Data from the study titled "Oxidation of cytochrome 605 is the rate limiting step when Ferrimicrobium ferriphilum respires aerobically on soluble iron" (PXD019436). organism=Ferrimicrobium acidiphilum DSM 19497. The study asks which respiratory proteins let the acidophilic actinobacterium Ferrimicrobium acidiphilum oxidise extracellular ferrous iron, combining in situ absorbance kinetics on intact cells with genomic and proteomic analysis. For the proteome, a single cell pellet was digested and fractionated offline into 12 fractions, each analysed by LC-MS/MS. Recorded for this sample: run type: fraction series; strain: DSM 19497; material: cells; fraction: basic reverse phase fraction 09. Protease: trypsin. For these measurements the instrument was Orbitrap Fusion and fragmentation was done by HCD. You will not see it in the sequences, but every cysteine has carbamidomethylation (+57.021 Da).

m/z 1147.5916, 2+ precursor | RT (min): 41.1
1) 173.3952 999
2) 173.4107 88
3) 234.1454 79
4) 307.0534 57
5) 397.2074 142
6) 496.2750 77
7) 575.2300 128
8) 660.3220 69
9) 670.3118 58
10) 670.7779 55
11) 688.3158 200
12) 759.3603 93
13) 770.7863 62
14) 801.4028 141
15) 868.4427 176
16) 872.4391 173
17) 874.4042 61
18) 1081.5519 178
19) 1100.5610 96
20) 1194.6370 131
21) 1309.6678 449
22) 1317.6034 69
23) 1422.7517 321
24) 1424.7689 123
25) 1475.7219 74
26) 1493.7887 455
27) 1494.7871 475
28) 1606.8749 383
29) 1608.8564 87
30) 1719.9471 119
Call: AESTGEIIALDINVGDTVVYSK - very strong
PTMs: none; Formula: C100H164N24O37; Theoretical neutral mass: 2293.1689 Da; Mass error: -0.1 ppm; Matched intensity: 69%; Bond coverage: 11 of 21; Taxon: Ferrimicrobium acidiphilum; Neutral mass: 2293.169 Da; Order not fixed by the main ion series: A1-E6, N13-V14, G15-V18, S21-K22
Fragment matches:
- y2, 234.1454
- y3, 397.2074
- y4, 496.2750
- b6, 575.2300
- a7, 660.3220
- b7-18, 670.3118
- b7, 688.3158
- b8, 801.4028
- y8, 868.4427
- b9, 872.4391
- y10, 1081.5519
- b11, 1100.5610
- y11, 1194.6370
- y12, 1309.6678
- y13, 1422.7517
- y14, 1493.7887
- y14 13C, 1494.7871
- y15, 1606.8749
- y16, 1719.9471